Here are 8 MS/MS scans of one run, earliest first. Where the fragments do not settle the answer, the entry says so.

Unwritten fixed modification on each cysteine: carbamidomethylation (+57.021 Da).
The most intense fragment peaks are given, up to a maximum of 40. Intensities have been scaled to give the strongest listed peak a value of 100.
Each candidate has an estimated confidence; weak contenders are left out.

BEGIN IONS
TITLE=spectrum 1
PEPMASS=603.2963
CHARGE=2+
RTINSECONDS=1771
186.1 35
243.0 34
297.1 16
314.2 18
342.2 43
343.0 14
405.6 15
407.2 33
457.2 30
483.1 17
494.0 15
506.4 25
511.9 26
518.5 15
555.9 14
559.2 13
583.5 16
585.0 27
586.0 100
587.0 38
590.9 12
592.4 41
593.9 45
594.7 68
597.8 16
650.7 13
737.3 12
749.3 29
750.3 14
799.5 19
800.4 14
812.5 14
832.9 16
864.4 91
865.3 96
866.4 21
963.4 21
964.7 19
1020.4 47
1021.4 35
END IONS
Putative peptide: NAGVN(+0.98)GSVVMEK
Conf.: very high, 98%
Other possibilities: none found
Explained peaks:
  407.2 y3+
  506.4 y4+
  749.3 y7+
  864.4 y8+
  963.4 y9+
  1020.4 y10+
  186.1 b2+
  243.0 b3+
  342.2 b4+
  457.2 b5+
  799.5 b9+
  314.2 a4+
  594.7 precursor-H2O++
  750.3 y7+ M+1
  1021.4 y10+ M+1

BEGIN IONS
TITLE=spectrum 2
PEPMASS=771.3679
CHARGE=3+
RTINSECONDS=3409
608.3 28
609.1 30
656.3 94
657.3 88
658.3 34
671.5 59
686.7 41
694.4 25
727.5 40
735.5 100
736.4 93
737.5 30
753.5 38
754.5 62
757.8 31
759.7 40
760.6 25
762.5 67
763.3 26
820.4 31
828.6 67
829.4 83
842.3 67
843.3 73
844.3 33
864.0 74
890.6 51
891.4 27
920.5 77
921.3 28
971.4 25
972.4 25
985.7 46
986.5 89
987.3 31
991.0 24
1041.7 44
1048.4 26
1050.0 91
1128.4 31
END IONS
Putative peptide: no confident match

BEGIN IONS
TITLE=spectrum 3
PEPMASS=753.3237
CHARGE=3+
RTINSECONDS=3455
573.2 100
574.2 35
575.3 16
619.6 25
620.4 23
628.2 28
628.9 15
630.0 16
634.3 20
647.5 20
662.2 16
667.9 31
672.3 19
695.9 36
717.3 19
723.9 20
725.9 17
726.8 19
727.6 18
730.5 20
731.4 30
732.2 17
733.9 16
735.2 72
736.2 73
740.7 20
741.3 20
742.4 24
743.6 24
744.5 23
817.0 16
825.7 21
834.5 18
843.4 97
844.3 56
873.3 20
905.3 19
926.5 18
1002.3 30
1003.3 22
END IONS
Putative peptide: ECQCFAMESISN(+0.98)NIPSVDR
Conf.: very low, 30%
Other possibilities: ECQCFAMESISNN(+0.98)IPSVDR (very low, 25%); something unlisted (low, 45%)
The doubt is over which residue is modified.
Explained peaks, taking the likeliest candidate:
  573.2 y5+
  1002.3 y9+
  672.3 b11++
  843.4 b14++
  574.2 y5+ M+1
  1003.3 y9+ M+1

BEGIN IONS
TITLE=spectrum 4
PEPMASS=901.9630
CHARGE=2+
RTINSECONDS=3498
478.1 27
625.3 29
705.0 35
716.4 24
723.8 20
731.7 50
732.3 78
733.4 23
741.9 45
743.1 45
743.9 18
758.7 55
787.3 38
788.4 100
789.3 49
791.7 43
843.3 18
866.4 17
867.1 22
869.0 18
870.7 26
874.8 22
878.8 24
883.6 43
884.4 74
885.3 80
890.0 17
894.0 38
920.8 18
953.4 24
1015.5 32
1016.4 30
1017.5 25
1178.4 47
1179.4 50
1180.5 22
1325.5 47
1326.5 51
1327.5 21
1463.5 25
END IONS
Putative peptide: NIIHFYN(+0.98)LANQAVER
Conf.: moderate, 65%
Other possibilities: something unlisted (very low, 35%)
Explained peaks:
  716.4 y6+
  787.3 y7+
  1015.5 y9+
  1178.4 y10+
  1325.5 y11+
  732.3 y12++
  478.1 b4+
  625.3 b5+
  788.4 b6+
  885.3 b7-H2O+
  789.3 b6+ M+1

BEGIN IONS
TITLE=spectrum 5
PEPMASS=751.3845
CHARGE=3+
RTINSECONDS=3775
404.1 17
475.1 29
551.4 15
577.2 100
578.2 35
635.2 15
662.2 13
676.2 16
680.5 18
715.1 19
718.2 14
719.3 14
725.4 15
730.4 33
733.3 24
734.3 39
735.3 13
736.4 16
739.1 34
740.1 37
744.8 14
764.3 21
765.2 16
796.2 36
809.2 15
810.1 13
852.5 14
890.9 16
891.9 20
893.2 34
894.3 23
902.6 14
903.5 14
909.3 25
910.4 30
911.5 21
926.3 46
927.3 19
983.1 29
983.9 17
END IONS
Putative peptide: WTCTLFKPILVEESDGTQK
Conf.: very high, 99%
Other possibilities: none found
Explained peaks:
  635.2 y6+
  764.3 y7+
  893.2 y8+
  796.2 y14++
  852.5 y15++
  983.1 y17++
  662.2 b5+
  680.5 b11++
  744.8 b12++
  910.4 b15++
  809.2 b6+ or b13++
  894.3 y8+ M+1

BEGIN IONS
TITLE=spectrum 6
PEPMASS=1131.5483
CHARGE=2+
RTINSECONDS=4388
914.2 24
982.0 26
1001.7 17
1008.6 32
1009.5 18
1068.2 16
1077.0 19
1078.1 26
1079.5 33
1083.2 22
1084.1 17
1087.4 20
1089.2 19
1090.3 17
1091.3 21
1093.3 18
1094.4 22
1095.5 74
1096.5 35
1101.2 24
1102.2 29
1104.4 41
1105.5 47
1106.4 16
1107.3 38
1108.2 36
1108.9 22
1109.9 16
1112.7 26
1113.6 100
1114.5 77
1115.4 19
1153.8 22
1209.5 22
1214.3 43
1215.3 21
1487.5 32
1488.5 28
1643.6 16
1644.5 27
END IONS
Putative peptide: FLDEIGVDYDEQDTYVVIK with an M+1 precursor
Conf.: low, 60%
Other possibilities: something unlisted (low, 40%)
Explained peaks:
  1094.4 y9+
  1209.5 y10+
  1487.5 y12+
  1643.6 y14+
  1488.5 y12+ M+1

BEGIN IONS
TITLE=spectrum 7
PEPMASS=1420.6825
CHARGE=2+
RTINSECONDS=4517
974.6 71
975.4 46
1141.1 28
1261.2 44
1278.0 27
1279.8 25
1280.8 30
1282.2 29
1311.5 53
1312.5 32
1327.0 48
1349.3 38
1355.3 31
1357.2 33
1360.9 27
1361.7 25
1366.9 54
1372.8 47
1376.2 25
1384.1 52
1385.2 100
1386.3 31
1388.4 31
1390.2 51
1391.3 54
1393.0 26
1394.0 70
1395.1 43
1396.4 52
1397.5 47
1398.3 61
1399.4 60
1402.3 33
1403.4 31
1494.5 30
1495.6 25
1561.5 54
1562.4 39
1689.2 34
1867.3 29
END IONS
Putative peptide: PLIMALSNPTLQSECTAEEAYTWSK
Conf.: low, 60%
Other possibilities: something unlisted (low, 40%)
Explained peaks:
  1561.5 y13+
  1279.8 b12+
  1562.4 y13+ M+1

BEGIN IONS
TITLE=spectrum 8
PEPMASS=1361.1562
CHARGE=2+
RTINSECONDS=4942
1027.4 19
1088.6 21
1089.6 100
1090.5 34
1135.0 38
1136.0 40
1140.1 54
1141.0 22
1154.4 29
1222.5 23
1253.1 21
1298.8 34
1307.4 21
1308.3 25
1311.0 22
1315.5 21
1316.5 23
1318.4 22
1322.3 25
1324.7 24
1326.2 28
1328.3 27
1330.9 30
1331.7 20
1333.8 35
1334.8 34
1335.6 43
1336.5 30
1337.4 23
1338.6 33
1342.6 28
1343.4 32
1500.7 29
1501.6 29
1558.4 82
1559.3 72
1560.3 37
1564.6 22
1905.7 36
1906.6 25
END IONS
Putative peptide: AIEDAIEWLDKNQLAEVDEFEDK with an M+1 precursor
Conf.: very low, 35%
Other possibilities: EYQCMDHNSFASPLDPTIKLRAK (very low, 20%); something unlisted (low, 45%)
Another sequence also explains some of the peaks.
Explained peaks, taking the likeliest candidate:
  1564.6 y13+

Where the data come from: The enzyme used for digestion was trypsin. Method used for fragmentation: CID. Expect fragment mass errors of up to 0.5 m/z.